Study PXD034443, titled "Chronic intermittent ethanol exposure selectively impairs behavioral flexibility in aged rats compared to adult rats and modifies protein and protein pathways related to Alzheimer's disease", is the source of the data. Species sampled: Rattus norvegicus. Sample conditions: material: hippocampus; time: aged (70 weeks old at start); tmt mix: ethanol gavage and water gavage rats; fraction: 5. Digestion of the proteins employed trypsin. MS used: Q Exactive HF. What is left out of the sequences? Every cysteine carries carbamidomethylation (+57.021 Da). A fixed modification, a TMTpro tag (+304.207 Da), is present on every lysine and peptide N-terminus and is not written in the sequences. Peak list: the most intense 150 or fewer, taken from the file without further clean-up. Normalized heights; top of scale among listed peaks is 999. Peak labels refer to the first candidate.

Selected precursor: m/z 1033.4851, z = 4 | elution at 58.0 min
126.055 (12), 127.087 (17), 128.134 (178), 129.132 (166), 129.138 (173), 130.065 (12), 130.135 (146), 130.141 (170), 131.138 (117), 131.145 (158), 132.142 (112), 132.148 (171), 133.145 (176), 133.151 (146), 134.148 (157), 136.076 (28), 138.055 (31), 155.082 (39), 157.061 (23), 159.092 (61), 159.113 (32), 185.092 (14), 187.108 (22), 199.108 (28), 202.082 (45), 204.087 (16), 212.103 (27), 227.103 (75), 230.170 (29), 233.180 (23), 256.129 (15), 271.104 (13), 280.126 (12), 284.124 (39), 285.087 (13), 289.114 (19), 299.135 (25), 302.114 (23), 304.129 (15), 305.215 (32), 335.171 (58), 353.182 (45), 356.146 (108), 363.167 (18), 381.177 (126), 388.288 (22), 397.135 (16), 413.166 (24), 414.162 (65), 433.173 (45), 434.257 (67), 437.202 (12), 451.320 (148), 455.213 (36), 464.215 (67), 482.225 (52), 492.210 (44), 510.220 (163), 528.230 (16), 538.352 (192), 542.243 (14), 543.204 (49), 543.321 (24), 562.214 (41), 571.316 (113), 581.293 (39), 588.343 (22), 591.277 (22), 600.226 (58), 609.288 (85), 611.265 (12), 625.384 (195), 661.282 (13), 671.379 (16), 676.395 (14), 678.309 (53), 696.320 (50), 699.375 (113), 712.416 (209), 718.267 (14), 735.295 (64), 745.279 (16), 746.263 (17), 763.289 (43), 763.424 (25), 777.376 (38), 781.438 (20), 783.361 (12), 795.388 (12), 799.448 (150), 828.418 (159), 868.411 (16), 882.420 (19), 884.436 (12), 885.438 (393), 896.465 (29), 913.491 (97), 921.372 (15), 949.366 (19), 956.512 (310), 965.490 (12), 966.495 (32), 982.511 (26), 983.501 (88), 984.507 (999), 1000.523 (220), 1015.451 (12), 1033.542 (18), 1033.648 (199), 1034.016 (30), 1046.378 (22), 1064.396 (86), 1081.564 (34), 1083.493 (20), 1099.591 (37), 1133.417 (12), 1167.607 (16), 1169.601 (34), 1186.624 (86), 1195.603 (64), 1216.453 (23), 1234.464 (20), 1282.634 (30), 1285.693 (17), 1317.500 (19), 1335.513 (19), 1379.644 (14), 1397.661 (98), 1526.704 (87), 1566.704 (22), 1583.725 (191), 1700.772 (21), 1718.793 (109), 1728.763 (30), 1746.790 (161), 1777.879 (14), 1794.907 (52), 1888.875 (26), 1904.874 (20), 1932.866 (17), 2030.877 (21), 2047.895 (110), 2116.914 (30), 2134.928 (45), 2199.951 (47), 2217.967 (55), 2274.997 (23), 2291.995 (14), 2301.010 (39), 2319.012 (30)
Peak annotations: 451.320 y1 +K; 538.352 y2 +S; 625.384 y3 +S; 712.416 y4 +S; 799.448 y5 +S; 913.491 y6 +N; 1000.523 y7 +S; 1099.591 y8 +V; 1186.624 y9 +S; 1285.693 y10 +V; 1794.907 y15; 434.257 b1 +E; 571.316 b2 +H; 699.375 b3 +Q; 828.418 b4 +E; 885.438 b5 +G; 984.507 b6 +V; 1081.564 b7 +P; 1195.603 b8 +N; 1282.634 b9 +S; 1397.661 b10 +D; 1526.704 b11 +E; 1583.725 b12 +G; 1746.790 b13 +Y; 1932.866 b14 +W; 2047.895 b15 +D; 2134.928 b16 +S; 781.438 y5-H2O; 896.465 y6-NH3; 982.511 y7-H2O; 983.501 y7-NH3; 1169.601 y9-NH3; 1777.879 y15-NH3; 868.411 b5-NH3; 966.495 b6-H2O; 1379.644 b10-H2O; 1566.704 b12-NH3; 783.361 b12-H2O 2+; 2030.877 b15-NH3; 1015.451 b15-H2O 2+; 2116.914 b16-H2O; 2217.967 b17-H2O; 2319.012 b18-H2O; 543.321 a2; 671.379 a3; 956.512 a6; 1167.607 a8; 1718.793 a13; 1904.874 a14; 127.087 internal PG-CO; 155.082 internal PG; 159.113 internal VS-CO; 187.108 internal VS; 199.108 internal TP; 202.082 internal NS; 212.103 internal PN; 227.103 internal PE; 256.129 internal TPG; 271.104 internal SNS-H2O; 284.124 internal GPE; 289.114 internal SNS; 299.135 internal PNS; 302.114 internal WD; 353.182 internal TPGP; 356.146 internal PEE; 381.177 internal PGPE; 413.166 internal GPEE; 414.162 internal PNSD; 455.213 internal PEEV; 510.220 internal PGPEE; 542.243 internal PEEVS; 543.204 internal PNSDE; 600.226 internal PNSDEG; 609.288 internal PGPEEV; 136.076 immonium Y; 159.092 immonium W; 305.215 whole tag; 128.134 reporter ion; 129.132 reporter ion; 129.138 reporter ion; 130.135 reporter ion; 130.141 reporter ion; 131.138 reporter ion; 131.145 reporter ion; 132.142 reporter ion; 132.148 reporter ion; 133.145 reporter ion; 133.151 reporter ion; 134.148 reporter ion
Peptide candidates:
1. EHQEGVPNSDEGYWDSTTPGPEEVSVSNSSSSK	secure
Mods: only the fixed ones; Chemical formula: C162[13C]14H266N42[15N]4O68; Precursor error: -0.2 ppm; Share of listed intensity explained: 82%; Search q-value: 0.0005